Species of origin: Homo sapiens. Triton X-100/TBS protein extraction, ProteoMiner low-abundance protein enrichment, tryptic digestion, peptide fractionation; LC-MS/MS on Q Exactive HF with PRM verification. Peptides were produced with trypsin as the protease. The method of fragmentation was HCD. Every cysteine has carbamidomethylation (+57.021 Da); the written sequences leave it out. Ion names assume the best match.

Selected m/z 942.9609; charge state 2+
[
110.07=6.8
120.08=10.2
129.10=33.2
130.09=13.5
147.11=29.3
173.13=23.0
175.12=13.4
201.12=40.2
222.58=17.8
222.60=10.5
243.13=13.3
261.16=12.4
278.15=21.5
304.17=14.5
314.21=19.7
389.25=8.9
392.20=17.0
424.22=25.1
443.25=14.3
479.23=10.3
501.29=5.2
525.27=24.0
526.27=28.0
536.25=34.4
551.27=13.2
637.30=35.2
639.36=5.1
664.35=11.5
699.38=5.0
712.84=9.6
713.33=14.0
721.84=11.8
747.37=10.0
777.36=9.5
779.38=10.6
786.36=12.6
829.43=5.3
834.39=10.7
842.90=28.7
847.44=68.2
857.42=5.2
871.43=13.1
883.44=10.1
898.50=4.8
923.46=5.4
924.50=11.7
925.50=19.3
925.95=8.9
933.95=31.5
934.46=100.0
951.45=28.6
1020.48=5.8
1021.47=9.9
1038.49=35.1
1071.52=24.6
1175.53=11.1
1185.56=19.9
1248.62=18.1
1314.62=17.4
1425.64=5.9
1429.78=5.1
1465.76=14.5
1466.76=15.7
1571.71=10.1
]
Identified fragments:
immonium H: 110.07
y1-H2O: 129.10
y1-NH3: 130.09
y1: 147.11
a2: 173.13
b2: 201.12
int LE: 243.13
y2: 278.15
b3: 314.21
y3: 392.20
y8++: 424.22
b4: 443.25
y4: 479.23
y5: 536.25
y6: 637.30
y13-H2O++: 712.84
y13-NH3++: 713.33
y13++: 721.84
b14++: 747.37
y14-H2O++: 777.36
y14++: 786.36
y8-H2O: 829.43
y15-NH3++: 834.39
y15++: 842.90
y8: 847.44
a8: 923.46
precursor-H2O++: 933.95
y9: 934.46
b8: 951.45
b9-H2O: 1020.48
b9-NH3: 1021.47
b9: 1038.49
y10: 1071.52
y11: 1185.56
b11: 1248.62
y12: 1314.62
y13-NH3: 1425.64
y14: 1571.71
Best candidate: SLLEQENHSPLTGSNMK - 99%
Modifications: none
Formula: C78H129N23O29S
Error: +1.3 ppm
Backbone bonds with an ion: 14 of 16
Protein: SLIT and NTRK-like protein 6 (SLITRK6, Q9H5Y7)
Taxon: Homo sapiens
Observed mass: 1883.907 Da
Stretches of unproven order: S1-L2, P10-L11